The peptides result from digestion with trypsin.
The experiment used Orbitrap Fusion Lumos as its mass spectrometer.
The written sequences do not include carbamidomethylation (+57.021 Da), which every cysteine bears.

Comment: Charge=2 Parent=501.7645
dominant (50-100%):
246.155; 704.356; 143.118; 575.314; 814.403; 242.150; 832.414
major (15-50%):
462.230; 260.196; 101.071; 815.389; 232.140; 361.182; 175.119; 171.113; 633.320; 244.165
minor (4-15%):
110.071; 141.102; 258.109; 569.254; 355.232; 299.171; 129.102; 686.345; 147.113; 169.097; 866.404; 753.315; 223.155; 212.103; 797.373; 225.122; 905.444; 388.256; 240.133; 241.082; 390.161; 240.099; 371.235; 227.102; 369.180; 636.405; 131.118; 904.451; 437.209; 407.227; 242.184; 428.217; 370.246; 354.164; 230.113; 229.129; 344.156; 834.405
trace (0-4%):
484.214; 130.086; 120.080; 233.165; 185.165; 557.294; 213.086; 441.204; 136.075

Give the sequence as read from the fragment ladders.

Converting the precursor at m/z 501.7645 (2+) to neutral mass gives 1001.514 Da.

Start at 19.018 (water plus a proton) and follow the y series from the C-terminus:
y1 175.119: +156.101 = R
y2 246.155: +71.036 = A
y3 361.182: +115.027 = D
y4 462.230: +101.048 = T
y5 575.314: +113.084 = L/I
y6 704.356: +129.042 = E
y7 832.414: +128.058 = Q
What remains between the final y ion and the whole peptide (MH+)? 170.11 = a gap that fits A + V, or G + L/I (order open)

Here is the b series, read from the N-terminus and starting from a proton (1.007):
b2 171.113: +170.106 = a gap that fits A + V, or G + L/I (order open)
b3 299.171: +128.058 = Q
b4 428.217: +129.046 = E

Sequence with mass gaps: [170.106]QELTDAR. L is written for L/I.

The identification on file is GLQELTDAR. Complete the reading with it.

GL accounts for the 170.106 gap (calc. 170.106).
The whole peptide comes to 1001.514 Da, against 1001.514 measured.

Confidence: secure, 99%
Marked peaks:
175.12 → y1
246.16 → y2
361.18 → y3
462.23 → y4
575.31 → y5
704.36 → y6
832.41 → y7
171.11 → b2
299.17 → b3
428.22 → b4
229.13 → y2-NH3
344.16 → y3-NH3
686.35 → y6-H2O
814.40 → y7-H2O
815.39 → y7-NH3
143.12 → a2
230.11 → int. QE-CO
240.10 → int. QE-H2O
242.15 → int. LQ
258.11 → int. QE
101.07 → imm. Q